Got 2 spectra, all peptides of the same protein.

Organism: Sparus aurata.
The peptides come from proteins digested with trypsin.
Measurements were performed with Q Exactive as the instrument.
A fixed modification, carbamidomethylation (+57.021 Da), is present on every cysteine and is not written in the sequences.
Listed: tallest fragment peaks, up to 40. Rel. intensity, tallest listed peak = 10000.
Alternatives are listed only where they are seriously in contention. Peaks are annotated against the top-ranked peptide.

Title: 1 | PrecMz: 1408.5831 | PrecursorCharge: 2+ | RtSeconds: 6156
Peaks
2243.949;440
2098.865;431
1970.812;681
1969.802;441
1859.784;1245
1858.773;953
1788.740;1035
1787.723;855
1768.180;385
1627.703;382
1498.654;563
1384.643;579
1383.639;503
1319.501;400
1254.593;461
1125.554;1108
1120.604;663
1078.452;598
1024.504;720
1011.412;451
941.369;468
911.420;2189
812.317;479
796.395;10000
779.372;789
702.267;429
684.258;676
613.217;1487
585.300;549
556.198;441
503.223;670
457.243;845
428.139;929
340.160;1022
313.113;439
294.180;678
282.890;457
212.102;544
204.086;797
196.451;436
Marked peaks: 294.180 [y2 +FK]; 457.243 [y3 +Y]; 585.300 [y4 +Q]; 796.395 [y6 +PN]; 911.420 [y7 +D]; 1024.504 [y8 +L]; 1125.554 [y9 +T]; 1254.593 [y10 +E]; 1383.639 [y11 +E]; 1498.654 [y12 +D]; 1627.703 [y13 +E]; 1787.723 [y14 +C]; 1858.773 [y15 +A]; 702.267 [b7]; 779.372 [y6-NH3]; 1969.802 [y16-NH3]; 313.113 [b3-H2O]; 428.139 [b4-H2O]; 556.198 [b5-H2O]; 613.217 [b6-H2O]; 684.258 [b7-H2O]; 812.317 [b8-H2O]; 1011.412 [b10-H2O]; 212.102 [int. PN]; 340.160 [int. PNQ]; 503.223 [int. PNQY]; 1384.643 [y11 M+1]; 1788.740 [y14 M+1]; 1859.784 [y15 M+1]; 1970.812 [y16-NH3 M+1]
Shortlist:
#1 ESNDQGAQQACEDEETLDPNQYFK, 0.99

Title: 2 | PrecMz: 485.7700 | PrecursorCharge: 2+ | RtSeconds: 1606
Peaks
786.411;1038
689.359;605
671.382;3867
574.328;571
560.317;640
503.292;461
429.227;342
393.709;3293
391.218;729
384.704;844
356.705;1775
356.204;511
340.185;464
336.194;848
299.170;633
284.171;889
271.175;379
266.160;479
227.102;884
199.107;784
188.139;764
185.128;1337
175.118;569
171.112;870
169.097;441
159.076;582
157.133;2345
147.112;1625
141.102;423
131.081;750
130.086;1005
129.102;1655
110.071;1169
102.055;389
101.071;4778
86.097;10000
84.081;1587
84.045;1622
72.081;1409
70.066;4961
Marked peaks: 147.112 [y1 +K]; 284.171 [y2 +H]; 560.317 [y4 +LY]; 689.359 [y5 +E]; 786.411 [y6 +P]; 393.709 [y6²⁺]; 429.227 [y7²⁺ +A]; 185.128 [b2 +IA]; 129.102 [y1-H2O]; 130.086 [y1-NH3]; 266.160 [y2-H2O]; 384.704 [y6-H2O²⁺]; 157.133 [a2]; 141.102 [int. AP-CO]; 169.097 [int. AP]; 199.107 [int. PE-CO]; 227.102 [int. PE]; 340.185 [int. PEL]; 70.066 [imm P]; 84.045 [imm E-H2O]; 84.081 [imm K-NH3]; 86.097 [imm L/I]; 102.055 [imm E]; 110.071 [imm H]
Shortlist:
#1 IAPELYHK, 0.99

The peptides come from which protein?
Lysine--tRNA ligase (KARS1, A0A671XKX2).

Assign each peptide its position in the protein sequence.
ESNDQGAQQACEDEETLDPNQYFK (75-98), IAPELYHK (318-325).

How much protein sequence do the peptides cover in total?
32 of 609 residues covered (5%).